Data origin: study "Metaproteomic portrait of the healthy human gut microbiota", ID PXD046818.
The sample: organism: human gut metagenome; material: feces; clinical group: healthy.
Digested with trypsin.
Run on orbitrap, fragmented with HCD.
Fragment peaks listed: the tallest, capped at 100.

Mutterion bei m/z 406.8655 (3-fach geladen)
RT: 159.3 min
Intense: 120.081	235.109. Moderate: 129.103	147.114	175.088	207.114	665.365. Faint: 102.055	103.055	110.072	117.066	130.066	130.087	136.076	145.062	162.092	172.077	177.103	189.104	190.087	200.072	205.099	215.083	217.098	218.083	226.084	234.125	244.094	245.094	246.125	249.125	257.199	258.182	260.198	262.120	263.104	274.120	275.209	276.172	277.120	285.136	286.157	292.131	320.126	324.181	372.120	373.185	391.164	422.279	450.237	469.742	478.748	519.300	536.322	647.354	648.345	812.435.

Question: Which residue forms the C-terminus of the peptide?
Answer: That is lysine (K).

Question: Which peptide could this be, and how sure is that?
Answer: DFGSFENFKK
Reliability: almost certain, 99%

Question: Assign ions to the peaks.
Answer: {"102.055": "Imm-E", "117.066": "int(GS-CO)", "120.081": "Imm-F", "129.103": "y1-H2O", "130.087": "y1-NH3", "145.062": "int(GS)", "147.114": "y1", "177.103": "int(FG-CO)", "205.099": "int(FG)", "226.084": "int(EN-H2O)", "234.125": "int(NF-CO)", "235.109": "a2", "244.094": "int(EN)", "245.094": "b2-H2O", "249.125": "int(FE-CO)", "257.199": "y2-H2O", "258.182": "y2-NH3", "262.120": "int(NF)", "263.104": "b2", "275.209": "y2", "276.172": "int(FK)", "277.120": "int(FE)", "292.131": "a3", "320.126": "b3", "324.181": "y5-H2O^2", "391.164": "int(FEN)", "422.279": "y3", "450.237": "y7^2", "469.742": "y8-H2O^2", "478.748": "y8^2", "519.300": "y4-NH3", "536.322": "y4", "647.354": "y5-H2O", "648.345": "y5-NH3", "665.365": "y5", "812.435": "y6"}

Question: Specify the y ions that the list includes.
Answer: y1, y2, y3, y4, y5, y6, y7 and y8.

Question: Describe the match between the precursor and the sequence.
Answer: The calculated m/z comes out at 406.8645, for an error of +2.4 ppm.

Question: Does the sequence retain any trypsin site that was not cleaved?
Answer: Yes, 1: after K9.